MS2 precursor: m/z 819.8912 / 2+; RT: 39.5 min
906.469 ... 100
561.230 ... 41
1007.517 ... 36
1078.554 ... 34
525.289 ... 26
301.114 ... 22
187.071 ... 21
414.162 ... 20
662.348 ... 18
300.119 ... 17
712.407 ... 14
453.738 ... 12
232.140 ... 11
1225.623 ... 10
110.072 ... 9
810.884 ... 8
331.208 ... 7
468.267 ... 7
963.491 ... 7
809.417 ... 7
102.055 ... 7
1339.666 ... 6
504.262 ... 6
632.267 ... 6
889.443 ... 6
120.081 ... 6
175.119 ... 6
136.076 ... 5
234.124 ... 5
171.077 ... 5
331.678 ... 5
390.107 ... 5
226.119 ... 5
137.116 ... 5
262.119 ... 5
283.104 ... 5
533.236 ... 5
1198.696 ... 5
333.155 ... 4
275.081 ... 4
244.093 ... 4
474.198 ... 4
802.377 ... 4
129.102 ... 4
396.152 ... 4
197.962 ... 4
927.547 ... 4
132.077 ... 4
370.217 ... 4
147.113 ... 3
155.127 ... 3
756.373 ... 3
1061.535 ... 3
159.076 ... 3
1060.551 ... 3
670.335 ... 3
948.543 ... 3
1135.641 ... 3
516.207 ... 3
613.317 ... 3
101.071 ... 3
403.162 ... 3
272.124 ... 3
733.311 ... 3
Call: [Acetyl]-AGENFATPFHGHVGR
Match confidence: 0.99
Formula: C73H103N23O21
Calculated mass: 1637.7699 Da
Mass error: -1.2 ppm
Matched intensity: 83%
Cleavages seen: 13 of 14
Source protein: Methyltransferase HEMK2 (HEMK2, Q9Y5N5)
Neutral mass: 1637.768 Da
Order not fixed by the main ion series: A1-G2
Fragment annotation: 906.469 y8 | 561.230 b5 | 1007.517 y9 | 1078.554 y10 | 525.289 y5 | 301.114 internal GEN | 187.071 internal GE | 414.162 b4 | 662.348 y6 | 300.119 b3 | 453.738 y8(2+) | 232.140 y2 | 1225.623 y11 | 110.072 imm. H | 810.884 p-18(2+) | 331.208 y3 | 468.267 y4 | 809.417 y7 | 102.055 imm. E | 1339.666 y12 | 504.262 y9(2+) | 632.267 b6 | 889.443 y8-17 | 120.081 imm. F | 175.119 y1 | 234.124 internal NF-28 | 171.077 b2 | 262.119 internal NF | 283.104 internal GEN-18 | 533.236 a5 | 333.155 internal NFA | 244.093 internal EN | 396.152 b4-18 | 1061.535 y10-17 | 159.076 internal GE-28 | 1060.551 y10-18 | 670.335 y12(2+) | 613.317 y11(2+) | 272.124 a3 | 733.311 b7

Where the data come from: Sample origin: Homo sapiens. Conditions of this sample: strain: HEK293; material: cells; extract: total proteome; method: SILAC labelling; fraction: 10. The protein sample was treated with trypsin for digestion. For these spectra the fragmentation method was HCD.